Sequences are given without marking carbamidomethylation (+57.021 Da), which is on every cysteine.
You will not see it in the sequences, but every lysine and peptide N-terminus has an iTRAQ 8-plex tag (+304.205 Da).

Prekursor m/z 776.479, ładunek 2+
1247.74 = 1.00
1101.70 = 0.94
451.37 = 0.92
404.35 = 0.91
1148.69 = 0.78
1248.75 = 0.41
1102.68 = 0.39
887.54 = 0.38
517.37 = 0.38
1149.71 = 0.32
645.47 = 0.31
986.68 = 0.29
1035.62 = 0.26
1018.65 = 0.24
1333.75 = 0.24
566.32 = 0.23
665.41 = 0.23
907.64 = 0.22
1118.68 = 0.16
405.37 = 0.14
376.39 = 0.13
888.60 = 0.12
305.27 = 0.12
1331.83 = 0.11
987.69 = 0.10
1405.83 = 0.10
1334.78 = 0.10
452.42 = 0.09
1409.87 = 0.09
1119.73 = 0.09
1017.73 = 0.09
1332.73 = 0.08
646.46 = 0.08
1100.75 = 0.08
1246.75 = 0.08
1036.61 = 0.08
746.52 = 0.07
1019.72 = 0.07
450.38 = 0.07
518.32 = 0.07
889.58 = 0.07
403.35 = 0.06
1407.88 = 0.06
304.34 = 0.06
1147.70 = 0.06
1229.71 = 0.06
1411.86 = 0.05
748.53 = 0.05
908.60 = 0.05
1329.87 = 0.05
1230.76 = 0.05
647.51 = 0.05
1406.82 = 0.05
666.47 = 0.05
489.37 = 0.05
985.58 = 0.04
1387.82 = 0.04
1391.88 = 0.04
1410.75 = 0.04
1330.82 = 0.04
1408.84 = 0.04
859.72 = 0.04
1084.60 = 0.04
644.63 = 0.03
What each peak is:
376.39 → a_1
404.35 → b_1
405.37 → b_1 M+1
451.37 → y_1
452.42 → y_1 M+1
489.37 → a_2
517.37 → b_2
566.32 → y_2
645.47 → b_3
646.46 → b_3 M+1
665.41 → y_3
666.47 → y_3 M+1
746.52 → a_4
887.54 → b_5
888.60 → b_5 M+1
907.64 → y_5
908.60 → y_5 M+1
986.68 → b_6
987.69 → b_6 M+1
1018.65 → y_6-NH3
1019.72 → y_6-NH3 M+1
1035.62 → y_6
1036.61 → y_6 M+1
1084.60 → b_7-NH3
1101.70 → b_7
1102.68 → b_7 M+1
1148.69 → y_7
1149.71 → y_7 M+1
Peptide call: VIQEIVDK
Match confidence: confident
Other contenders: nothing close
PTMs: only the fixed ones
Formula: C56[13C]14H122N16[15N]2O20
Monoisotopic mass: 1550.9493 Da
Order taken from the database: E4-I5

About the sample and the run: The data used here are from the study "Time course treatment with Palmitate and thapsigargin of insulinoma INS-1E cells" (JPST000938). The sample originates from Rattus rattus. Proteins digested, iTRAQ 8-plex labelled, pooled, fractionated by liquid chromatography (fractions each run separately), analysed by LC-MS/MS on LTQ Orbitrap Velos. Recorded for this sample: material: INS-1E insulinoma cells; strain: INS-1E. Enzyme: trypsin. Fragment spectra were generated by CID and measured on LTQ Orbitrap Velos. The fragment scans are low resolution (about ±0.5 m/z).